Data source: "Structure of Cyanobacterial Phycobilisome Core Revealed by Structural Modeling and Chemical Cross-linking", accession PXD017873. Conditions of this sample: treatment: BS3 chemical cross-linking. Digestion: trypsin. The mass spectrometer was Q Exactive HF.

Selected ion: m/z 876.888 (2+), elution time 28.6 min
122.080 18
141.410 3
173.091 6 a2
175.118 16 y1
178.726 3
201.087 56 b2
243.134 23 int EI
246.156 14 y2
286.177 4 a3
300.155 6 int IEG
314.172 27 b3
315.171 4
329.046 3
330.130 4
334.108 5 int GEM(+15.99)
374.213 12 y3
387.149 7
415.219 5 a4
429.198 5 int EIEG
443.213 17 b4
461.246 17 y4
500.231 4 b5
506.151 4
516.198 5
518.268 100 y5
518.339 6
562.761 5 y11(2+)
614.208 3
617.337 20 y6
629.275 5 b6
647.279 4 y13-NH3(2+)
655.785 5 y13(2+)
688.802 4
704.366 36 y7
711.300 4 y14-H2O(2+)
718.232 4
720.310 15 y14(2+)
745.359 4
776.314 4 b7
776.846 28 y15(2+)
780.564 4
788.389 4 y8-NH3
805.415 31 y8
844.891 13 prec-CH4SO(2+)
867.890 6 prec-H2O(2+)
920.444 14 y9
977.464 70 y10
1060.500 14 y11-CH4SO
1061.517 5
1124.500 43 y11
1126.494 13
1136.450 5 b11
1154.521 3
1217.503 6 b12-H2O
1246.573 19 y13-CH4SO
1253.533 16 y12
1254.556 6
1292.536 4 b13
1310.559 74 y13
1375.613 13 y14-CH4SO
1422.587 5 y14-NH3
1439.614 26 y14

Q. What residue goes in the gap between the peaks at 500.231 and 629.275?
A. Spacing 129.044 -> glutamate (E), residue mass 129.043.

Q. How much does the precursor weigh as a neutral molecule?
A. Evaluating 2 × (m/z − 1.00728) gives 1751.761 Da.

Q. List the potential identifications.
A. AEIEGEM(+15.99)GDTSVGSQAR (high)